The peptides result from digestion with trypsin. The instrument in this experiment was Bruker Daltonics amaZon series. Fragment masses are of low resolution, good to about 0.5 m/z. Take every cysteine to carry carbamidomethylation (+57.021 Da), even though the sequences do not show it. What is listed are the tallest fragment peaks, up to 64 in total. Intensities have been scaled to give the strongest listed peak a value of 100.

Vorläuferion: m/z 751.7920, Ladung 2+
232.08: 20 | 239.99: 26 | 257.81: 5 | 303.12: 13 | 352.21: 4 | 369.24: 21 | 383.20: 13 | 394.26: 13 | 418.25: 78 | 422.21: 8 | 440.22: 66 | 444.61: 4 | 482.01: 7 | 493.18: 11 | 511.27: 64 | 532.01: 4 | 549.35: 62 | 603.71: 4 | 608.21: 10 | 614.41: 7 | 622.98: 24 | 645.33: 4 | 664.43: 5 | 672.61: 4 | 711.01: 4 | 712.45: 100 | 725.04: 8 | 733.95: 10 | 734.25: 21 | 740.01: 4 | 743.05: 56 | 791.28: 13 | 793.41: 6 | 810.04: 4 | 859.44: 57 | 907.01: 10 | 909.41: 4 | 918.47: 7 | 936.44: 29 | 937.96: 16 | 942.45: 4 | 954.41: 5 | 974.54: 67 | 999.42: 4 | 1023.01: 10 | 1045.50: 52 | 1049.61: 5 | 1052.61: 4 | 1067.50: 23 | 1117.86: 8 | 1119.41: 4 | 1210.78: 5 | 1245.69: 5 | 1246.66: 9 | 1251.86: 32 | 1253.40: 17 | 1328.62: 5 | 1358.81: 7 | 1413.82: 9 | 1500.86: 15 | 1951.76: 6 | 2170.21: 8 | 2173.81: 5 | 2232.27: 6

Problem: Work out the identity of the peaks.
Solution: 232.08 = y2, 303.12 = y3, 418.25 = y4, 549.35 = y5, 712.45 = y6, 859.44 = y7, 974.54 = y8, 1045.50 = y9, 1245.69 = y11, 791.28 = b7, 954.41 = b8, 1328.62 = b12, 614.41 = y11-H2O^2, 239.99 = b2-H2O, 369.24 = b3-H2O, 440.22 = b4-H2O, 511.27 = b5-H2O, 936.44 = b8-H2O, 1067.50 = b9-H2O, 1253.40 = b11-H2O, 743.05 = precursor-H2O^2

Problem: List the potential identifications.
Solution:
1. EQEAADFYMDAGR (0.99)

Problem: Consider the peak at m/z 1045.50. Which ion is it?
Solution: The ion y9 accounts for m/z 1045.50: the last 9 residues (ADFYMDAGR), charge 1+.